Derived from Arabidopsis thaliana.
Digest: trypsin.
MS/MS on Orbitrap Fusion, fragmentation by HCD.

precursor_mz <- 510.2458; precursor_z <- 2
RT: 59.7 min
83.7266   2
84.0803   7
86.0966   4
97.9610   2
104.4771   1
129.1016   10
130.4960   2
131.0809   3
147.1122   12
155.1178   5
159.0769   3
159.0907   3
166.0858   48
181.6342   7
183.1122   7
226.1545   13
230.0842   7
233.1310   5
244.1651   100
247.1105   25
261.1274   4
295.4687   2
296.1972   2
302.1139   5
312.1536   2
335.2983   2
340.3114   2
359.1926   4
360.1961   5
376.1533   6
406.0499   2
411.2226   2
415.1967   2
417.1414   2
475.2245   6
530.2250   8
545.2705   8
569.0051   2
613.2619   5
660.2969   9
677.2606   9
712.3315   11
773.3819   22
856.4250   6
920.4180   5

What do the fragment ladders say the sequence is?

With a charge of 2+, the precursor at m/z 510.2458 amounts to 1018.477 Da as a neutral molecule.

y ladder, read from the C-terminal end, beginning with water plus a proton (19.018):
y1 147.1122: +128.0944 = K
y2 244.1651: +97.0529 = P
y3 359.1926: +115.0275 = D
y4 545.2705: +186.0779 = W
y5 660.2969: +115.0264 = D
y6 773.3819: +113.0850 = L/I
y7 920.4180: +147.0361 = M(+15.99)
What is left from the last y ion to MH+: 99.07 = V

b ions read from the N-terminal end; the starting point is a proton (1.007):
b2 247.1105: +246.1032 = a gap that fits M(+15.99) + V (order open)
b3 360.1961: +113.0856 = L/I
b4 475.2245: +115.0284 = D

The peptide that matches is VM[Oxidation]LDWDPK, with a calculated mass of 1018.479 Da. The ladders do not distinguish L from I.

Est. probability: 99%
Peak identities: 84.0803 = imm(K-NH3) | 86.0966 = imm(L/I) | 129.1016 = y1-H2O | 147.1122 = y1 | 159.0907 = imm(W) | 183.1122 = b2-CH4SO | 226.1545 = y2-H2O | 233.1310 = int(M[Oxidation]L-CO) | 244.1651 = y2 | 247.1105 = b2 | 261.1274 = int(M[Oxidation]L) | 296.1972 = b3-CH4SO | 302.1139 = int(DW) | 359.1926 = y3 | 360.1961 = b3 | 376.1533 = int(M[Oxidation]LD) | 411.2226 = b4-CH4SO | 415.1967 = int(LDW) | 417.1414 = int(DWD) | 475.2245 = b4 | 530.2250 = int(LDWD) | 545.2705 = y4 | 660.2969 = y5 | 712.3315 = b6-CH4SO | 773.3819 = y6 | 920.4180 = y7